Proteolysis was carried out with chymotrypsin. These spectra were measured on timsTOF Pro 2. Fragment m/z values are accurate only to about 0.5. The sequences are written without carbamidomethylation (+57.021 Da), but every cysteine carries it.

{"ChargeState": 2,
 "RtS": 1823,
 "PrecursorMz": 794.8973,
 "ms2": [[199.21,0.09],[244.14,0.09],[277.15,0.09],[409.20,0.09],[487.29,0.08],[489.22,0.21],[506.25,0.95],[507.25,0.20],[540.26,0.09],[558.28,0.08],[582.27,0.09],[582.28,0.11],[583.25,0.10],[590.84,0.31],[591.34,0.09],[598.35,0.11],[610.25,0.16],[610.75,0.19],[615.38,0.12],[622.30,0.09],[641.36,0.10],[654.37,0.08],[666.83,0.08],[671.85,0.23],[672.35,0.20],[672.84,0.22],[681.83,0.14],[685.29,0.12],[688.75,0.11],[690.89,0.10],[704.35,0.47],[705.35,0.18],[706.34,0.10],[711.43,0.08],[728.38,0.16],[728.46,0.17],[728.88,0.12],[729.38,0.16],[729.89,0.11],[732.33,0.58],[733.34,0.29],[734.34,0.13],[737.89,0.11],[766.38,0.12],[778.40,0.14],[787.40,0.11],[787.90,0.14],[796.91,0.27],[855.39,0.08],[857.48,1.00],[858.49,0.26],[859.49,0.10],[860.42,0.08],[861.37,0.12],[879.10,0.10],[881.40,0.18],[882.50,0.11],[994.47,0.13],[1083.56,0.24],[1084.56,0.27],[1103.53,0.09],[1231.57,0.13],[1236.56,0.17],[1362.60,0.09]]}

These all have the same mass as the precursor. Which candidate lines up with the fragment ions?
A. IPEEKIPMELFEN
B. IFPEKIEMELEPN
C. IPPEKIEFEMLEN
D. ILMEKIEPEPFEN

Choose D, ILMEKIEPEPFEN. Matched b and y ions stand at 5 for A, 9 for B, 5 for C and 15 for D.

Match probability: 99%
What each peak is: a2 = 199.21, y2-H2O = 244.14, y3 = 409.20, b4 = 487.29, y4-NH3 = 489.22, y4 = 506.25, y4 iso1 = 507.25, b10++ = 590.84, b5-NH3 = 598.35, b5 = 615.38, y11++ = 681.83, b6-NH3 = 711.43, b6 = 728.46, y6 = 732.33, y6 iso1 = 733.34, b7 = 857.48, b7 iso1 = 858.49, y7 = 861.37, b9 = 1083.56, y9-H2O = 1084.56, y10 = 1231.57, y11 = 1362.60